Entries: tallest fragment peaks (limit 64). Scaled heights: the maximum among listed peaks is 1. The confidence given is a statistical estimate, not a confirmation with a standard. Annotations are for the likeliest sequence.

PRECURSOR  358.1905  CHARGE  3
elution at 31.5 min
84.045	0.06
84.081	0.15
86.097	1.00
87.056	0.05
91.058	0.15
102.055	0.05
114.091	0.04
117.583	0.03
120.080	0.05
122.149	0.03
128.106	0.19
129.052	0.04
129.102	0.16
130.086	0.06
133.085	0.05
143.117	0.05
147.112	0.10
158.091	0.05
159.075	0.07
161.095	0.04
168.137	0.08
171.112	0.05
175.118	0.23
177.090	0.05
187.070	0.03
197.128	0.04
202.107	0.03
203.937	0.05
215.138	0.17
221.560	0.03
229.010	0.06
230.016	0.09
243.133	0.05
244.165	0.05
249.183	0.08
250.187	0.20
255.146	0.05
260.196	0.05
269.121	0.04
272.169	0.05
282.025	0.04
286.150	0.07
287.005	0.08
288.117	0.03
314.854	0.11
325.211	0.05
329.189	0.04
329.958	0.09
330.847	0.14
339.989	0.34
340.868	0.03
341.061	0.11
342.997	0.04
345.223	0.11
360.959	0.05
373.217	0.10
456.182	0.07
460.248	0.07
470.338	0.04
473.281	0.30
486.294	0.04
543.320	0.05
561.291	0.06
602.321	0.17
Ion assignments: y1 = 175.118 | y2 = 272.169 | y3 = 373.217 | y4 = 486.294 | y5 = 543.320 | b2 = 159.075 | b3 = 288.117 | y1-NH3 = 158.091 | y2-NH3 = 255.146 | E-H2O immonium = 84.045 | L/I immonium = 86.097 | E immonium = 102.055
Rank 1: TGEEIGITPR, probability 99%
PTMs: none
Theoretical neutral mass: 1071.5560 Da
Bonds covered: 7 of 9
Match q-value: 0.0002
Protein: Integration host factor subunit alpha (ihfA, A0A0K2GJN3)
Location: 65-74
Organism: Nitrospira moscoviensis
Observed mass: 1071.550 Da
Residues whose order the peaks leave open: T1-G2, E4-I5

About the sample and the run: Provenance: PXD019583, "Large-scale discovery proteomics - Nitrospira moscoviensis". Sampled organism(s): Nitrospira moscoviensis. Deep discovery proteomics of the nitrite-oxidizing bacterium Nitrospira moscoviensis grown on nitrite in a membrane bioreactor, to confirm expression of a genome-scale metabolic model. A soluble/whole-cell protein digest was split into 8 high pH reversed-phase fractions, and a membrane protein fraction was digested with five protease schemes; each was injected in duplicate. Sample details: run type: fraction series; strain: M-1; genome: NZ_CP011801.1; material: cells; medium: NOB mineral salts medium with nitrite; setting: membrane bioreactor, steady state; extract: soluble protein fraction, high pH reversed-phase fractionated; fraction: high pH fraction 2. The proteins underwent trypsin digestion. The experiment used Q Exactive as its mass spectrometer.